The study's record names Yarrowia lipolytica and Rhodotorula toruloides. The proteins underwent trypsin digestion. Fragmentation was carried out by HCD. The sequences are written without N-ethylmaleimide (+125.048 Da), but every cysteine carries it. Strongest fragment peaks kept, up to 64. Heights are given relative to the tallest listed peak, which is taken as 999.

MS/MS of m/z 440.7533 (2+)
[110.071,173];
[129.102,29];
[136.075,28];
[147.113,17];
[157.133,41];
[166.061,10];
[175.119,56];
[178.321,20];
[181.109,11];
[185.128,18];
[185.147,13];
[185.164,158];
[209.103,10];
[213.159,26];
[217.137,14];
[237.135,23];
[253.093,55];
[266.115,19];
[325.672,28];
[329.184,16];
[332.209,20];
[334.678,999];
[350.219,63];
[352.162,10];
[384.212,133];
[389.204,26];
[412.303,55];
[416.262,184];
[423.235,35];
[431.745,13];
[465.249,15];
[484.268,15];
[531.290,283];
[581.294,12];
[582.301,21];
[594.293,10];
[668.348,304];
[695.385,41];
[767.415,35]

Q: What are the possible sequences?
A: LVHDGLAR - almost certain, 99%

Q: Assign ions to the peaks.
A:
* 110.071 = immonium H
* 157.133 = int(LA-CO)
* 175.119 = y1
* 185.128 = int(LA)
* 185.164 = a2
* 213.159 = b2
* 237.135 = int(VH)
* 253.093 = int(HD)
* 325.672 = y6-H2O 2+
* 332.209 = b3-H2O
* 334.678 = y6 2+
* 350.219 = b3
* 352.162 = int(VHD)
* 384.212 = y7 2+
* 416.262 = y4
* 431.745 = precursor-H2O 2+
* 465.249 = b4
* 531.290 = y5
* 668.348 = y6
* 767.415 = y7

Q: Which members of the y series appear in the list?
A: y1, y4, y5, y6 and y7.